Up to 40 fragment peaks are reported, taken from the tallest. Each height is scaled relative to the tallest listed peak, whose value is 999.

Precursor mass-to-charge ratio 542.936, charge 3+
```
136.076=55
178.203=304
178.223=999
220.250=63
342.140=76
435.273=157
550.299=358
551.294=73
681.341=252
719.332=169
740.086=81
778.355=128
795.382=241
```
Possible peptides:
1. AK[+114.0429]FEELNMDLFR (high)
PTMs: a diglycine remnant of ubiquitin on K2; Species: Homo sapiens; Order taken from the database: A1-E5, L10-R12
Ions assigned:
* 550.30 = y4
* 681.34 = y5
* 795.38 = y6
* 719.33 = b5
* 435.27 = y3
* 778.36 = y6-NH3

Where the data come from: The biological material was derived from Homo sapiens. Conditions of this sample: strain: HEK293T; material: cells; genotype: mysterin ATPase mutant (K2426A/K2775A) overexpression; extract: K-ε-GG ubiquitin remnant peptide enrichment. Digestion: trypsin. The measurements used Orbitrap Fusion Lumos as the mass spectrometer and HCD for fragmentation.